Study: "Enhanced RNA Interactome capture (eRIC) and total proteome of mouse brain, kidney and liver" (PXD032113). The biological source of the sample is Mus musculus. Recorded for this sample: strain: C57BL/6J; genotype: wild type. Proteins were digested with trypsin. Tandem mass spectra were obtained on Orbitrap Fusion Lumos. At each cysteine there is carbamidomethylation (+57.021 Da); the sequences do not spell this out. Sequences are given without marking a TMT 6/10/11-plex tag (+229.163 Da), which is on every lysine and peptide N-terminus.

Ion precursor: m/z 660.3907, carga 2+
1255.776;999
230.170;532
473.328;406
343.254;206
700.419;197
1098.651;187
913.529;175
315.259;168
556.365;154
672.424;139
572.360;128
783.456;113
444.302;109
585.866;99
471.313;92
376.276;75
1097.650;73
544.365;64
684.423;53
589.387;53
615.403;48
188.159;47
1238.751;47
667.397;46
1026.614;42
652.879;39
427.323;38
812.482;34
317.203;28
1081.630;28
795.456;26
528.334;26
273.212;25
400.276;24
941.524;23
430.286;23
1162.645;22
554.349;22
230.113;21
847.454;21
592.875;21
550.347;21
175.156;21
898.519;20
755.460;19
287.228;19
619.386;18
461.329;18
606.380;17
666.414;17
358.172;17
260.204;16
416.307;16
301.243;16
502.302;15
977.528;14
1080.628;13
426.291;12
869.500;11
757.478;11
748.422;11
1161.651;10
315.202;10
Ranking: {"ITQQM(ox)PK": "99%"}
Modifications: oxidation on M5
Calculated mass: 1318.7685 Da
Cleavages seen: 6 of 6
From protein: Vigilin (Hdlbp, Q8VDJ3)
Location: 390-396
Species: Mus musculus
Neutral mass: 1318.767 Da
Peak labels: cleaved tag 230.17 | a1 315.26 | b1 343.25 | int(TQQ) 358.17 | y1 376.28 | a2 416.31 | b2-H2O 426.29 | b2 444.30 | y2 473.33 | a3 544.37 | b3-H2O 554.35 | y3-CH4SO 556.37 | b3 572.36 | a4 672.42 | y4-CH4SO 684.42 | b4 700.42 | y4 748.42 | b5-CH4SO 783.46 | y5-CH4SO 812.48 | b5 847.45 | y6-CH4SO 913.53 | y6 977.53